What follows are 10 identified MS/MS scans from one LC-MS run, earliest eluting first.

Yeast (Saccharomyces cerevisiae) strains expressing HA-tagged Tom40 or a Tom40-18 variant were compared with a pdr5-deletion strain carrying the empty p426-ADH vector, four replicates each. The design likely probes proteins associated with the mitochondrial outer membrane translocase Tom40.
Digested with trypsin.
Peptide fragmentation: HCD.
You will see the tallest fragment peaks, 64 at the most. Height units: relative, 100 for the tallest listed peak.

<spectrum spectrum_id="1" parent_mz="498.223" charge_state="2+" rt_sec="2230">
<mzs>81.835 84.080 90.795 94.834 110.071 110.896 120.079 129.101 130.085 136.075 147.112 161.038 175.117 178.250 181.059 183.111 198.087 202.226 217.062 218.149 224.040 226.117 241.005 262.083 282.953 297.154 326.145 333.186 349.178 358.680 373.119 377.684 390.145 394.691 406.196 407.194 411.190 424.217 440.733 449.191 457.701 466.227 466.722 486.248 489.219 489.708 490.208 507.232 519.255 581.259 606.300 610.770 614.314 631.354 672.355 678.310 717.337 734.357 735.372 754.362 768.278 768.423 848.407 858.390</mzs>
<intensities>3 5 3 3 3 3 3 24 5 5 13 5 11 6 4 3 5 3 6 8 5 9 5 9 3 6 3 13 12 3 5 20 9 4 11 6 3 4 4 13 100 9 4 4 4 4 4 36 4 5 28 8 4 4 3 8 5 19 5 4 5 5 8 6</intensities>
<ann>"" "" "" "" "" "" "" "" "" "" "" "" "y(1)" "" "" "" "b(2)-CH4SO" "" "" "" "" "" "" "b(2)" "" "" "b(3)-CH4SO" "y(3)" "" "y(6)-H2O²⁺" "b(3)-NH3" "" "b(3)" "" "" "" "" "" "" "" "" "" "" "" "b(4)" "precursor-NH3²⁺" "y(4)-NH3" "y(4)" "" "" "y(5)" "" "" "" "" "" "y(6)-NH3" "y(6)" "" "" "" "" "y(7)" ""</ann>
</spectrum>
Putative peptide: M[+15.9949]NQVC[+71.0371]GTR
P(correct): 90%
Alternatives: none in contention

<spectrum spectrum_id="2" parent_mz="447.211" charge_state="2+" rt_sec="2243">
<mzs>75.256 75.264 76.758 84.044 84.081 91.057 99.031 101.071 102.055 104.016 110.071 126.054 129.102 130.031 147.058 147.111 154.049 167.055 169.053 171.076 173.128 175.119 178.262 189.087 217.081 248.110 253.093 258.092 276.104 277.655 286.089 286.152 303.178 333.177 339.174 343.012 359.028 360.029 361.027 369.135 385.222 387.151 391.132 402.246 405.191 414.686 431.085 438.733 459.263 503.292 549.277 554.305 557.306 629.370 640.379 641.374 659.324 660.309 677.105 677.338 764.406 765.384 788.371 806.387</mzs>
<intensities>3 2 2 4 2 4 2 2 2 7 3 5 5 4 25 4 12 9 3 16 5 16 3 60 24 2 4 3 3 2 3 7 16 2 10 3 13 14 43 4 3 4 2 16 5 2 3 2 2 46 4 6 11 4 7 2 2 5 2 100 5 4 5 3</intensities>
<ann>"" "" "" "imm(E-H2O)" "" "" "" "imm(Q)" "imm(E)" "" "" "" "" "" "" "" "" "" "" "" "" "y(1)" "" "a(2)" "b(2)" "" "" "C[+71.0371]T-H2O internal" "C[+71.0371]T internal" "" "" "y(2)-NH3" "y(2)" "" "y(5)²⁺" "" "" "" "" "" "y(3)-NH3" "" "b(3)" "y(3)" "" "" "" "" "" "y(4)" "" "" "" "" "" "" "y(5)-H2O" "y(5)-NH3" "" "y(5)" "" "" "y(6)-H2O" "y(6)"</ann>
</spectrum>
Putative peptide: SEC[+71.0371]TVQR
P(correct): 90%
Alternatives: none in contention

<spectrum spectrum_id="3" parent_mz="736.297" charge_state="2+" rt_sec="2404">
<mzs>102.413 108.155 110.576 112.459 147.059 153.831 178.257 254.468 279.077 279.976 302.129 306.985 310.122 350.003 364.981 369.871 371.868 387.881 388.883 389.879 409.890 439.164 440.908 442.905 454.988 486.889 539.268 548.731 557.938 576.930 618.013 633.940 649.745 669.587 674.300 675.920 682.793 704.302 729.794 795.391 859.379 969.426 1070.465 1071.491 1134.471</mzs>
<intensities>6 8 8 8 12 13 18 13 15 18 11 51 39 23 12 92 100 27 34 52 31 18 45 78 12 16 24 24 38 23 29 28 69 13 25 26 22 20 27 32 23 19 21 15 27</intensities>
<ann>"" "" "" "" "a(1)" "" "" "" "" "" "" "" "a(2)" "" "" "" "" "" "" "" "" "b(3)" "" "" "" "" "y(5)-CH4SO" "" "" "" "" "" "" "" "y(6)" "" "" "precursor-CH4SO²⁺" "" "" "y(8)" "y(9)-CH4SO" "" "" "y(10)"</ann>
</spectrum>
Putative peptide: C[+71.0371]YTC[+71.0371]GQAGHM[+15.9949]SR
P(correct): 90%
Alternatives: none in contention

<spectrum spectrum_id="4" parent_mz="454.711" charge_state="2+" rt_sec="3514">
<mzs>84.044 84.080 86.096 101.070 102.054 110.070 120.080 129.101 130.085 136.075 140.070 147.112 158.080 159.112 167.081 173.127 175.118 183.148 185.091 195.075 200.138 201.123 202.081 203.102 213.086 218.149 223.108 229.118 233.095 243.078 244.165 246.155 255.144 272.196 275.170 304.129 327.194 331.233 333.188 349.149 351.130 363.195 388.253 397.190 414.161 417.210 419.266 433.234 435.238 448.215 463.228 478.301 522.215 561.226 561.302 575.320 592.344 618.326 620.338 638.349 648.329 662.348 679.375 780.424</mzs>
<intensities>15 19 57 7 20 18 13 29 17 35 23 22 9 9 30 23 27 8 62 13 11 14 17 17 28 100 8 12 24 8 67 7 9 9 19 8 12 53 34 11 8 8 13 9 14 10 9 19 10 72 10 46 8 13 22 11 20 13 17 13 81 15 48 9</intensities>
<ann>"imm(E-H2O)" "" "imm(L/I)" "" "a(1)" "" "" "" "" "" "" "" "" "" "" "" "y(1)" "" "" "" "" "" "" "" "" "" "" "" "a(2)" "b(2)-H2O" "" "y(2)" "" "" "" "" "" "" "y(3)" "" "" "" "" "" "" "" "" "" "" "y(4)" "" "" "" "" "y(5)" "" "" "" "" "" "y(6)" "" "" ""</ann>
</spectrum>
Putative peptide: EMSLDSAR
P(correct): 99%
Alternatives: none in contention
Calculated mass: 907.4069 Da

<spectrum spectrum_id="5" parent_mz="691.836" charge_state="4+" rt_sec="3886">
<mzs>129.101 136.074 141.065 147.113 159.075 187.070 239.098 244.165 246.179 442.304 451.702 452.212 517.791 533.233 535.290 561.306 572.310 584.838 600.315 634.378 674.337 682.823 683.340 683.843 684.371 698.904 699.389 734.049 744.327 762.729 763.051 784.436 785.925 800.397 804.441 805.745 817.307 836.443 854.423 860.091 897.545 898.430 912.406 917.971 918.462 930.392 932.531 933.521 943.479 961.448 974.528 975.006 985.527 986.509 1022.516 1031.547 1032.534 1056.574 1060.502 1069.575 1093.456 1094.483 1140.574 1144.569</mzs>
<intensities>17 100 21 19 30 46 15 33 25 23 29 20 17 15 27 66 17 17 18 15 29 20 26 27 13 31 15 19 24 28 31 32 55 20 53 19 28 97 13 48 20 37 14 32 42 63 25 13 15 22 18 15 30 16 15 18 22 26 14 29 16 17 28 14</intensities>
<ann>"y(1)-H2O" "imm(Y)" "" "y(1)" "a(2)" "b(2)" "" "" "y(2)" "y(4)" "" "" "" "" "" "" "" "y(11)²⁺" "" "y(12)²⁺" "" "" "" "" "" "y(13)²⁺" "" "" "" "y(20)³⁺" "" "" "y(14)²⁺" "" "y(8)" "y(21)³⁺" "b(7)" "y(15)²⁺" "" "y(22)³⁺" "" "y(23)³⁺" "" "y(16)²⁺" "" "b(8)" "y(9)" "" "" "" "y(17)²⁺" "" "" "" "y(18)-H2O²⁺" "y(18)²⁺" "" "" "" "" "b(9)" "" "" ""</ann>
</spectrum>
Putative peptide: ADYESHNLYTC[+71.0371]EVVHKTSSSPVVK
P(correct): 90%
Alternatives: none in contention

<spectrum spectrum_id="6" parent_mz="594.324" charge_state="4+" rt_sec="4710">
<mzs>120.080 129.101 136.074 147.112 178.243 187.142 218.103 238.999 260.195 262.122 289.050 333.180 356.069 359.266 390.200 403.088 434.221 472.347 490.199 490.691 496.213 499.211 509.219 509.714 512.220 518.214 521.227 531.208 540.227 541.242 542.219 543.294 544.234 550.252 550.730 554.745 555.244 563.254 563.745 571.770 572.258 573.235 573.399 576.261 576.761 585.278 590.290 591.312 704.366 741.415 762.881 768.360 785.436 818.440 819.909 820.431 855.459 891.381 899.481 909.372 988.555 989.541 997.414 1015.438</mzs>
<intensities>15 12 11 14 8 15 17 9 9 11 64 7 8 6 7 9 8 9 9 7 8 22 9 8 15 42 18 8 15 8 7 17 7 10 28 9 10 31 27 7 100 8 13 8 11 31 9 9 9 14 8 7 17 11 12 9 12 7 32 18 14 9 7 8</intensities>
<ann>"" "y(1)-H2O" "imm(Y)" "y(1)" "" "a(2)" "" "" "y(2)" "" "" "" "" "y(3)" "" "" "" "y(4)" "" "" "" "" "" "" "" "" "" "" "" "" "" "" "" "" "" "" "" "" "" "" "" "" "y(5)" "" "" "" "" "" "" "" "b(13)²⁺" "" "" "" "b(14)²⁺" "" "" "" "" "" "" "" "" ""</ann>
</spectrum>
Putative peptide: TIHLTKPTKEEMDNYTLVLK
P(correct): 90%
Alternatives: none in contention
Calculated mass: 2373.2614 Da

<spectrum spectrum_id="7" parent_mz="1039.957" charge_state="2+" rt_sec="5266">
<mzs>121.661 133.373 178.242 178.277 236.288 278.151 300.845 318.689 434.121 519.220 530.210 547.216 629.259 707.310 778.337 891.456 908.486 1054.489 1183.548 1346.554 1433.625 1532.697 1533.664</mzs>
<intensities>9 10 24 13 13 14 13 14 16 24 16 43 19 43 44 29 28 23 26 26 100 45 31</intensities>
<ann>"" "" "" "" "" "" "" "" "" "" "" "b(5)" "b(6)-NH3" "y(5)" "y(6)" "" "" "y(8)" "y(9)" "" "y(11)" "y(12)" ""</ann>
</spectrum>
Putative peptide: DGM[+15.9949]NLVSYEYIAC[+71.0371]QEEK
P(correct): 90%
Alternatives: none in contention

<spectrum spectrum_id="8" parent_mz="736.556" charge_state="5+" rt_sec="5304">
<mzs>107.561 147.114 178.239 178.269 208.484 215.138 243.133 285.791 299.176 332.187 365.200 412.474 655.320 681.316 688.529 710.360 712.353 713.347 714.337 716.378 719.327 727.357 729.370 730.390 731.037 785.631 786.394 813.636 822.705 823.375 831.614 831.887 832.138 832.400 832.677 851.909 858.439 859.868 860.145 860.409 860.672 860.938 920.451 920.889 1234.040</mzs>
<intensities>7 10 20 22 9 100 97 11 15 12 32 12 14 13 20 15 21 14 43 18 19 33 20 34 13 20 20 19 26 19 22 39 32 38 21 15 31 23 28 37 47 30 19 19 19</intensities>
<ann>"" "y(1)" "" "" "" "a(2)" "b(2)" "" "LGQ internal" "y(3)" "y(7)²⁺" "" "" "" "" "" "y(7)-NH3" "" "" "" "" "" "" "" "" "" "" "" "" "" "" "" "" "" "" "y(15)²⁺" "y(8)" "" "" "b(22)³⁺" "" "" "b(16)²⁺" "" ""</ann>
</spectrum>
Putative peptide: LELGQGQYHSIEHYALHDNIMEEIEGPKDANK
P(correct): 90%
Alternatives: none in contention
Calculated mass: 3677.7420 Da

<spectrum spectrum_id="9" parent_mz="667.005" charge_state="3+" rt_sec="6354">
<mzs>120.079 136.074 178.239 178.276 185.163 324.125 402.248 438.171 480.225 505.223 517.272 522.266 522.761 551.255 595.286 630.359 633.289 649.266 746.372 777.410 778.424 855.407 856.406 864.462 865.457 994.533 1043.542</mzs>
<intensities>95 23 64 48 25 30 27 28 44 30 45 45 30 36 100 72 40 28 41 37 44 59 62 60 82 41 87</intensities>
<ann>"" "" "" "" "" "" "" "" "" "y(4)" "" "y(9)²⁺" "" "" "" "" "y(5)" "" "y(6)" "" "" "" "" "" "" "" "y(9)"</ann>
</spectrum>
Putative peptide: WEEIVADLPSLLQEDNK
P(correct): 90%
Alternatives: none in contention
Calculated mass: 1997.9946 Da

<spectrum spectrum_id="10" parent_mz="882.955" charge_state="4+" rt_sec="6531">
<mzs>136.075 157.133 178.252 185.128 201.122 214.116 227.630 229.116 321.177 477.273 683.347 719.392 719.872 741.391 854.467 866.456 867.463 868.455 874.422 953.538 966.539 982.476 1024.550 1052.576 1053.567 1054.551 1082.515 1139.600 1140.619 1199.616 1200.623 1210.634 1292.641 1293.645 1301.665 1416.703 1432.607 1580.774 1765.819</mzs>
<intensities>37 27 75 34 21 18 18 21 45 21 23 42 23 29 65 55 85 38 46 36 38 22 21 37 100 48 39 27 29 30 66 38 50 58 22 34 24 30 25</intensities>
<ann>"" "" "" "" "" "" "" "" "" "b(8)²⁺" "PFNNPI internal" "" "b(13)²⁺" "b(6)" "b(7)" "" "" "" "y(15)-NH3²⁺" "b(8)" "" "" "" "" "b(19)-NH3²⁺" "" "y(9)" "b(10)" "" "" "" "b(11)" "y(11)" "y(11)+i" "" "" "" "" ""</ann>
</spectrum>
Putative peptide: IRDIENLVADAVEVNIPFNNPITGFC[+71.0371]AFTHK
P(correct): 90%
Alternatives: none in contention